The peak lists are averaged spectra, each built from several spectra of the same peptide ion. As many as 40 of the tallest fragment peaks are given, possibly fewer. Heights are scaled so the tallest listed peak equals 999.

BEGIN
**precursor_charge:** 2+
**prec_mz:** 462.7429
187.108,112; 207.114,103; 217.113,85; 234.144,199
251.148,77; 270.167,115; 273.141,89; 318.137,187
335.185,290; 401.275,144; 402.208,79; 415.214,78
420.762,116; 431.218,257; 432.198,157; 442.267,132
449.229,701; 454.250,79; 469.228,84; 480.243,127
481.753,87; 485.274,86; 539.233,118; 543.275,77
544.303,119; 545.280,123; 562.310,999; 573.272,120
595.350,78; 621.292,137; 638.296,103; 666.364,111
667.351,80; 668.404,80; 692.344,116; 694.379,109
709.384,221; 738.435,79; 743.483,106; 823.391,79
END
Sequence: QSFLNTSK (99%)
Mods: none | Elemental formula: C40H65N11O14
Fragment ions: y2-NH3 at 217.113, y2 at 234.144, y5-NH3++ at 273.141, y3 at 335.185, y4-H2O at 431.218, y4-NH3 at 432.198, y4 at 449.229, y5-H2O at 544.303, y5-NH3 at 545.280, y5 at 562.310, b5-NH3 at 573.272, y6-NH3 at 692.344, y6 at 709.384

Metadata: The sample derives from Zea mays. Fragmentation | CID.